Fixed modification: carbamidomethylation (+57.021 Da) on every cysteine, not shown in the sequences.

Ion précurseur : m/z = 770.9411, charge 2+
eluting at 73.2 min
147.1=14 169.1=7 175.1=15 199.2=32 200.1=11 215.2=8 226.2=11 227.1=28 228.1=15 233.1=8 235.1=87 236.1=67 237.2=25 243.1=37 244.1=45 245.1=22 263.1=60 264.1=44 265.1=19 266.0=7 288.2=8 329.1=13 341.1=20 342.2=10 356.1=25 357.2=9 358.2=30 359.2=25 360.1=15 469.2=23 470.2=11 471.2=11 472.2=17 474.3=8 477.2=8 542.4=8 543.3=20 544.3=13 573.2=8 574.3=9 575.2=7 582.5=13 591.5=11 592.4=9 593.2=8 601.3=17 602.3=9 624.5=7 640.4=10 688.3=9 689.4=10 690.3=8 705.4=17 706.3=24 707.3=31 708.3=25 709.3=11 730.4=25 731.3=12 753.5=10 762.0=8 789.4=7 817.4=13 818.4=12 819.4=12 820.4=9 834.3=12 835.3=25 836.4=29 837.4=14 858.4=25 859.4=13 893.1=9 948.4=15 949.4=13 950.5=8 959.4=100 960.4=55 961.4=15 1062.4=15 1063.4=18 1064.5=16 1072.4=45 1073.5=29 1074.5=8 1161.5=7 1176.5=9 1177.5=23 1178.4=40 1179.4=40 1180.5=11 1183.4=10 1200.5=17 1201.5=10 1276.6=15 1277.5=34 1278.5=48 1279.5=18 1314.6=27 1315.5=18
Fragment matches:
| m/z | ion |
|---|---|
| 175.1 | y1 |
| 199.2 | a2 |
| 227.1 | b2 |
| 288.2 | y2 |
| 341.1 | b3 |
| 469.2 | b4 |
| 472.2 | y4 |
| 601.3 | y5 |
| 602.3 | y5 M+1 |
| 730.4 | y6 |
| 731.3 | y6 M+1 |
| 762.0 | precursor-H2O²⁺ |
| 858.4 | y7 |
| 859.4 | y7 M+1 |
| 959.4 | y8 |
| 960.4 | y8 M+1 |
| 1072.4 | y9 |
| 1073.5 | y9 M+1 |
| 1200.5 | y10 |
| 1201.5 | y10 M+1 |
| 1314.6 | y11 |
| 1315.5 | y11 M+1 |
Proposed sequence: ILNQLTQEELALR
Assignment confidence: very strong, 99%
Chemical formula: C67H117N19O22
Monoisotopic mass: 1539.8621 Da
Error: +3.6 ppm
Backbone bonds with an ion: 10 of 12
Taxon: Filifactor alocis
Observed mass: 1539.868 Da
Order taken from the database: L10-A11

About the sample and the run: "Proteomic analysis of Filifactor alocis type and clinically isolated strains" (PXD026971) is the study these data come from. Sample from Filifactor alocis. Sample conditions: material: cells; medium: fastidious anaerobe agar; time: 3 days; extract: tryptic digest (PreOmics iST). Peptides were generated by digestion with trypsin. Fragmentation: HCD; instrument: Orbitrap Fusion. Expect fragment mass errors of up to 0.5 m/z.